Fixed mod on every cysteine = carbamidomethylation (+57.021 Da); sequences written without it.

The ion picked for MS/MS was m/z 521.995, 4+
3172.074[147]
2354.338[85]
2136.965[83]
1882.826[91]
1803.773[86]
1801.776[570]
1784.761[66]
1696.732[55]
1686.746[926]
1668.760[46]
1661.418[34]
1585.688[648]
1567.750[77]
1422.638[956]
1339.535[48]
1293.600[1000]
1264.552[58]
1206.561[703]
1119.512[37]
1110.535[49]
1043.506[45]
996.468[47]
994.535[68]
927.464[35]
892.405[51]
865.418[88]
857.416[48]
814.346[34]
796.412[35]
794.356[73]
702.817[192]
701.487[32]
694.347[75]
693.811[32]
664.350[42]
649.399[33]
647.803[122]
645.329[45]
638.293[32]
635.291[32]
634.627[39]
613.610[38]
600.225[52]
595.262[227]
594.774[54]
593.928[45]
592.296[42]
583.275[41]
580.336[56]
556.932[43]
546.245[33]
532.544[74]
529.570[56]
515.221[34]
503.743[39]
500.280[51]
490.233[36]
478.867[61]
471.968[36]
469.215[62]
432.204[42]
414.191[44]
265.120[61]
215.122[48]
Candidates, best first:
- ALVDTYESPDHYFEKDR	99%
Formula: C93H133N23O32; Calculated mass: 2083.9487 Da; Share of listed intensity explained: 71%; Cleavages seen: 8 of 16; Order taken from the database: A1-V3, P9-H11, F13-R17
Identified fragments: int(TY) = 265.12, b5 = 500.28, y8-H2O++ = 546.25, y9-H2O++ = 594.77, y9-NH3++ = 595.26, y10-H2O++ = 638.29, b6-H2O = 645.33, y5 = 694.35, y11-H2O++ = 702.82, y6 = 857.42, y9 = 1206.56, y10 = 1293.60, y11 = 1422.64, y12 = 1585.69, y13-H2O = 1668.76, y13 = 1686.75, y14-NH3 = 1784.76, y14 = 1801.78, y15-H2O = 1882.83

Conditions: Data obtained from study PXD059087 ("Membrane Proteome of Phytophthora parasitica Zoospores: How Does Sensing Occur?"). Organism(s): Phytophthora nicotianae. Sample details: material: zoospore flagella membrane fraction; time: zoospore stage; medium: V8 liquid medium, then 2% water agar for 7 days, zoospores released in water; extract: membrane-enriched (Mem-PER), SDS-PAGE gel band in-gel tryptic digest. Protein cleavage by trypsin. The experiment used timsTOF Pro as its mass spectrometer.